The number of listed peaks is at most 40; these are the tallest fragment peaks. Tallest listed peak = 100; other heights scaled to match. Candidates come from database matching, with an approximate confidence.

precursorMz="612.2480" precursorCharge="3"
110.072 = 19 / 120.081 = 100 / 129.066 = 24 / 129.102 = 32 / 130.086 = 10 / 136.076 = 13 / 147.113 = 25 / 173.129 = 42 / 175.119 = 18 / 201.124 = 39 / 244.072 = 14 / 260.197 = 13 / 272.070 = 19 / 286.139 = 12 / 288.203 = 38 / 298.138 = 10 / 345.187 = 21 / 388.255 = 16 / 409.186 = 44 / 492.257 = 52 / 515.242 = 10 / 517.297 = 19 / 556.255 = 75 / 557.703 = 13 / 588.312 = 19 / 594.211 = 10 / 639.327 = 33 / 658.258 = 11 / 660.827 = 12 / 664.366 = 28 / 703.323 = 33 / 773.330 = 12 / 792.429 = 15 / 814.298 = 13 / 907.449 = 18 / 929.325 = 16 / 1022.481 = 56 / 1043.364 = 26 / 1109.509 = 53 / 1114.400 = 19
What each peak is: y(1) +R 175.119, y(3) +SM(ox) 409.186, y(4) +F 556.255, y(5) +F 703.323, y(14)(2+) 773.330, y(3)-CH4SO 345.187, y(4)-CH4SO 492.257, y(5)-CH4SO 639.327, b(2)-H2O 272.070, b(6)-H2O 594.211, b(8)-H2O 814.298, b(9)-H2O 929.325, b(10)-H2O 1043.364, b(11)-H2O 1114.400, b(11)-H2O(2+) 557.703, int(GA) 129.066, imm(H) 110.072, imm(F) 120.081, imm(Y) 136.076
Call: EC(cam)GGAHGYDNAFFSM(ox)R
Certainty: strong
Modifications: carbamidomethylation on C2 and oxidation on M15 | Formula: C77H107N23O26S2 | Precursor error: +1.2 ppm | Share of listed intensity explained: 53% | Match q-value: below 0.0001

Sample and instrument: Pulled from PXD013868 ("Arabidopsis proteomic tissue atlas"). The sample comes from Arabidopsis thaliana. Digestion enzyme: trypsin. Tandem mass spectra were obtained on Q Exactive HF by means of HCD fragmentation.